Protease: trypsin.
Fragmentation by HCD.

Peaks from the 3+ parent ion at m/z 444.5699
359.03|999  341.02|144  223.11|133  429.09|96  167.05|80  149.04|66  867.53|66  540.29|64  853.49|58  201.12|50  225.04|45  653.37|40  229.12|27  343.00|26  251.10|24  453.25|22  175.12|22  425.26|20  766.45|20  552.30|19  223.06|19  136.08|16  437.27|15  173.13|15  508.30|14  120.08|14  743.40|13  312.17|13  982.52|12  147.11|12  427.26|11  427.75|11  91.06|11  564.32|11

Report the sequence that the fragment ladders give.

Precursor at m/z 444.5699 and 3+, hence neutral mass 1330.688 Da.

y ions: C-terminus first, starting mass water plus a proton (19.018):
y1 175.12: +156.10 = R
y2 312.17: +137.05 = H
y3 425.26: +113.09 = L/I
y4 540.29: +115.03 = D
y5 653.37: +113.08 = L/I
y6 766.45: +113.08 = L/I
y7 853.49: +87.04 = S
y8 982.52: +129.03 = E
From the last y ion up to MH+: 349.18 = an unread stretch

That gives <gap 349.18>ESLLDLHR; these steps do not settle the rest. Leu and Ile weigh the same, so both are written L.

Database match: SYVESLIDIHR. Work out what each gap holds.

The gap of 349.18 is SYV, calculated 349.164.
The peptide's calculated mass is 1330.688 Da.

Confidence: firm, 99%
Matched peaks:
175.12 → y1
312.17 → y2
425.26 → y3
540.29 → y4
653.37 → y5
766.45 → y6
853.49 → y7
427.26 → y7++
982.52 → y8
251.10 → b2
223.11 → a2
136.08 → immonium Y